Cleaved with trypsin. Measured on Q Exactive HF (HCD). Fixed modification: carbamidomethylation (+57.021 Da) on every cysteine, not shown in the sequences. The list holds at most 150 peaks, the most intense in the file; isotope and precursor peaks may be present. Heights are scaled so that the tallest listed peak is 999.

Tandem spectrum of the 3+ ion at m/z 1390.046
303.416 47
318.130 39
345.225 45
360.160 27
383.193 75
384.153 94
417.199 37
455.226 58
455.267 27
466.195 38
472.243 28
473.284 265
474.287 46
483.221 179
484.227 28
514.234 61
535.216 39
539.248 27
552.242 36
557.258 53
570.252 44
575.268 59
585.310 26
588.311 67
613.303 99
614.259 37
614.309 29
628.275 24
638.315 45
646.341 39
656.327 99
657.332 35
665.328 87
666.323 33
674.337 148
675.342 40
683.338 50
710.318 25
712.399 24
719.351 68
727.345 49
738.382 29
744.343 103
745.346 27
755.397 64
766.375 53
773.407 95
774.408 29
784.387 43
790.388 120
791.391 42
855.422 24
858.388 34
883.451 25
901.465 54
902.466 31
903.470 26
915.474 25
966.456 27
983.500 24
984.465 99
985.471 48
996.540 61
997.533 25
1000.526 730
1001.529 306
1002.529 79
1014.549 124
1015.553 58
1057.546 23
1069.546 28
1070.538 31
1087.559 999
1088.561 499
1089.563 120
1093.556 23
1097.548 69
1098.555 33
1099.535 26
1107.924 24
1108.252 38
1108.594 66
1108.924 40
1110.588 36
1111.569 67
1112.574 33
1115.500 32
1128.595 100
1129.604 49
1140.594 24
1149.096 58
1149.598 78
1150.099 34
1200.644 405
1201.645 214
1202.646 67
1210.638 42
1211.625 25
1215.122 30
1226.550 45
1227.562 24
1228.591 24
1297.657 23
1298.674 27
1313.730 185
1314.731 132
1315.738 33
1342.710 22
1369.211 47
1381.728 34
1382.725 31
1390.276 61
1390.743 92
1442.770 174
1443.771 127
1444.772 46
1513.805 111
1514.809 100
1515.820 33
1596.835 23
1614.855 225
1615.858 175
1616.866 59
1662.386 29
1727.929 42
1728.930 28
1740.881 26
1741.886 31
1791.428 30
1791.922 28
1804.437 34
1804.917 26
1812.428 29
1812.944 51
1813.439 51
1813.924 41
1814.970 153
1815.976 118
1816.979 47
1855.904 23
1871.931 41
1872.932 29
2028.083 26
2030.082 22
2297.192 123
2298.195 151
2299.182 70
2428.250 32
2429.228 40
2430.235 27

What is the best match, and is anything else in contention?
TTDVTGVVQLNPGVEMVMPGDNVSITAELISPIAMDQGLR
Match probability: 0.99

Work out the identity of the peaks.
318.130 (b3); 345.225 (y3); 360.160 (internal-VEM); 383.193 (internal-PGVE); 384.153 (internal-PGDN); 417.199 (b4); 473.284 (y4); 474.287 (y4 iso1); 483.221 (internal-PGDNV); 484.227 (internal-PGDNV iso1); 514.234 (internal-PGVEM); 557.258 (b6-H2O); 570.252 (internal-PGDNVS); 575.268 (b6); 588.311 (y5); 613.303 (internal-PGVEMV); 614.309 (internal-PGVEMV iso1); 646.341 (a7); 656.327 (b7-H2O); 657.332 (b7-H2O iso1); 674.337 (b7); 675.342 (b7 iso1); 719.351 (y6); 755.397 (b8-H2O); 773.407 (b8); 774.408 (b8 iso1); 790.388 (y7); 791.391 (y7 iso1); 883.451 (b9-H2O); 901.465 (b9); 902.466 (b9 iso1); 903.470 (b9 iso2); 983.500 (y9-NH3); 996.540 (b10-H2O); 1000.526 (y9); 1001.529 (y9 iso1); 1002.529 (y9 iso2); 1014.549 (b10); 1015.553 (b10 iso1); 1069.546 (y10-H2O); 1070.538 (y10-NH3); 1087.559 (y10); 1088.561 (y10 iso1); 1089.563 (y10 iso2); 1110.588 (b11-H2O); 1111.569 (b11-NH3); 1112.574 (b11-NH3 iso1); 1128.595 (b11); 1129.604 (b11 iso1); 1149.096 (y22(2+)); 1149.598 (y22(2+) iso1); 1150.099 (y22(2+) iso2); 1200.644 (y11); 1201.645 (y11 iso1); 1202.646 (y11 iso2); 1313.730 (y12); 1314.731 (y12 iso1); 1315.738 (y12 iso2); 1381.728 (b14); 1382.725 (b14 iso1); 1442.770 (y13); 1443.771 (y13 iso1); 1444.772 (y13 iso2); 1513.805 (y14); 1514.809 (y14 iso1); 1515.820 (y14 iso2); 1596.835 (y15-H2O); 1614.855 (y15); 1615.858 (y15 iso1); 1616.866 (y15 iso2); 1727.929 (y16); 1728.930 (y16 iso1); 1740.881 (b17); 1741.886 (b17 iso1); 1814.970 (y17); 1815.976 (y17 iso1); 1816.979 (y17 iso2); 1871.931 (b18); 1872.932 (b18 iso1); 2028.083 (y19); 2297.192 (y22); 2298.195 (y22 iso1); 2299.182 (y22 iso2)